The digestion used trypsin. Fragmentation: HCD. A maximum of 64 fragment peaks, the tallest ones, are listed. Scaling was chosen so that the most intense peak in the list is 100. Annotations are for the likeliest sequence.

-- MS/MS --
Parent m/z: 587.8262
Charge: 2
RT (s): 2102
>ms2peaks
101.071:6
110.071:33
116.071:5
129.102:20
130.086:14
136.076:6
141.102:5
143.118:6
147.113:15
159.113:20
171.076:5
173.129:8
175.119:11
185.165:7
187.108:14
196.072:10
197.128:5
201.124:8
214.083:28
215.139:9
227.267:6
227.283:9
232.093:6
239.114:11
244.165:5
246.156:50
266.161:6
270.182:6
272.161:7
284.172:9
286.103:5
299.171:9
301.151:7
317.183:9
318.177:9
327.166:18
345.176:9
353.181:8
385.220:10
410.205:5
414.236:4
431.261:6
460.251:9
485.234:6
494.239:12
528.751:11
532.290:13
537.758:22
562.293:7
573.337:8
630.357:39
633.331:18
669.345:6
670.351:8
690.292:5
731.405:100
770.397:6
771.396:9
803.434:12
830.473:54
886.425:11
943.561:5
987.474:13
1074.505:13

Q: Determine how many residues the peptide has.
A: It contains 12 residues.

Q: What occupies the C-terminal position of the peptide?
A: Arginine (R).

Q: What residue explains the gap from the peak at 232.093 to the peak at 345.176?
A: The gap equals 113.083 and corresponds to leucine or isoleucine (L/I), which has a residue mass of 113.084.

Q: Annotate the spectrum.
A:
173.129 internal-SL-CO
175.119 y1
201.124 internal-SL
214.083 b3-H2O
232.093 b3
246.156 y2
270.182 internal-GIV
272.161 internal-TGI
317.183 a4
327.166 b4-H2O
345.176 b4
460.251 y4
573.337 y5
630.357 y6
731.405 y7
830.473 y8
943.561 y9

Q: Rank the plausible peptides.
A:
1. GSSLVTGIVDAR: 0.99

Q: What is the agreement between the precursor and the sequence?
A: The mass error is +2.1 ppm, as the calculated m/z is 587.8250.

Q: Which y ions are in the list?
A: y1, y2, y4, y5, y6, y7, y8 and y9.